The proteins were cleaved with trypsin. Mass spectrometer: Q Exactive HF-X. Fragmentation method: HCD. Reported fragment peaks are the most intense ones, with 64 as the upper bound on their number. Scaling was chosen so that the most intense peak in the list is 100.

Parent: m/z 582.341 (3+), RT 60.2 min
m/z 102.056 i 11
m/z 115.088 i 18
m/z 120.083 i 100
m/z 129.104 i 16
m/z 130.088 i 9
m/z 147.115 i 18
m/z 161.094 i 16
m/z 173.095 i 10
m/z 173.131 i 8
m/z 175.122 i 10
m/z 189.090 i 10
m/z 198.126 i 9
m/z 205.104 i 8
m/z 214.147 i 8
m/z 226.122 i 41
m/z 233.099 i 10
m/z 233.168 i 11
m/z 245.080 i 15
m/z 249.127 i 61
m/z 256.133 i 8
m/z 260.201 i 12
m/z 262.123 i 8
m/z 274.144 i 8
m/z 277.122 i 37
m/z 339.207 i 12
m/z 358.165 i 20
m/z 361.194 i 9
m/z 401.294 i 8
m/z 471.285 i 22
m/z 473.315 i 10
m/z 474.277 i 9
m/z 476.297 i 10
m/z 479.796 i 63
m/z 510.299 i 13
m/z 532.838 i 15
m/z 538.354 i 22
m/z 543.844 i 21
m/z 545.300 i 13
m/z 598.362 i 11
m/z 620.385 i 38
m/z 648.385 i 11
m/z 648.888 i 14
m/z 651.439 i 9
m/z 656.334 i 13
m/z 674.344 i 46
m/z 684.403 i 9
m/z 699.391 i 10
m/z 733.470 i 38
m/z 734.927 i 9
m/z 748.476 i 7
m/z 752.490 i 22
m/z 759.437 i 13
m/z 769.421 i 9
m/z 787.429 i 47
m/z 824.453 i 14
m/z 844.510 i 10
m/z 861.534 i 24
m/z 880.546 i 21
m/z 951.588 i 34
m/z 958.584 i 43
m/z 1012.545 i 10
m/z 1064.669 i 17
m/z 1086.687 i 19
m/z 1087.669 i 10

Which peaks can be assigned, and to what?
m/z 102.06: imm E
m/z 120.08: imm F
m/z 129.10: y1-H2O
m/z 130.09: y1-NH3
m/z 147.12: y1
m/z 161.09: int. TS-CO
m/z 189.09: int. TS
m/z 198.13: int. PQ-CO
m/z 226.12: int. PQ
m/z 245.08: int. DE
m/z 260.20: y2
m/z 262.12: int. FN
m/z 339.21: int. LPQ
m/z 358.17: int. IDE
m/z 361.19: int. FNV
m/z 471.29: y8-NH3++
m/z 473.32: y4
m/z 474.28: int. IFNV
m/z 479.80: y8++
m/z 545.30: b5
m/z 620.39: y5
m/z 656.33: b6-H2O
m/z 674.34: b6
m/z 699.39: int. PQIFNV
m/z 733.47: y6
m/z 759.44: a7
m/z 769.42: b7-H2O
m/z 787.43: b7
m/z 844.51: y7-NH3
m/z 861.53: y7
m/z 958.58: y8
m/z 1012.55: b9

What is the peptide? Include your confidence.
KTSIDELPQIFNVLK (prob. 99%)
Another precursor seems to contribute: FETATMLAQTIHLLR (3+, m/z 582.33): y1 175.12, b2 277.12, y3 401.29, y4 538.35, y5 651.44, y6 752.49, y7 880.55, y8 951.59, y9 1064.67